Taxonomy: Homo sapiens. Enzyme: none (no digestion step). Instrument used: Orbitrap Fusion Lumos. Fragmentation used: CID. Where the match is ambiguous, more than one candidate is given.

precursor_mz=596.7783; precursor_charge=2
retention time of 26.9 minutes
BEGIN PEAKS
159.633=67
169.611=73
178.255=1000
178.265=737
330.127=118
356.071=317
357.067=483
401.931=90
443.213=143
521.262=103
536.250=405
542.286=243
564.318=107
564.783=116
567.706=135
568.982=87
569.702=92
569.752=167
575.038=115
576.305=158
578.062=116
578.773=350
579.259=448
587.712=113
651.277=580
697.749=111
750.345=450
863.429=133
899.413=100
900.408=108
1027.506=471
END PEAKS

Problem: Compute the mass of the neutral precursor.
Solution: Result 1191.542 Da; calc: (m/z − 1.00728) × 2.

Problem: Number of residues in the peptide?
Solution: A total of 11 residues.

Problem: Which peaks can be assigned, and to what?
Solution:
m/z 330.127: b3
m/z 443.213: b4
m/z 536.250: y5
m/z 542.286: b5
m/z 564.783: p-64^2
m/z 651.277: y6
m/z 750.345: y7
m/z 863.429: y8
m/z 899.413: b9
m/z 900.408: b9 13C
m/z 1027.506: b10

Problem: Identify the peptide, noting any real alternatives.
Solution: AEEIVDGNAKM[Oxidation]
Confidence in the match: 0.99
Also possible: none in contention

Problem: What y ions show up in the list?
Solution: y5, y6, y7 and y8.

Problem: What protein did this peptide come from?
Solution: Alpha-actinin-4 (ACTN4, O43707), residues 131 to 141.

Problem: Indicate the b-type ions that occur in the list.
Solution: b3, b4, b5, b9 and b10.

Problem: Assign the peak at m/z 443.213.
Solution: mz=443.213; ion=b4; description=the first 4 residues (AEEI), charge 1+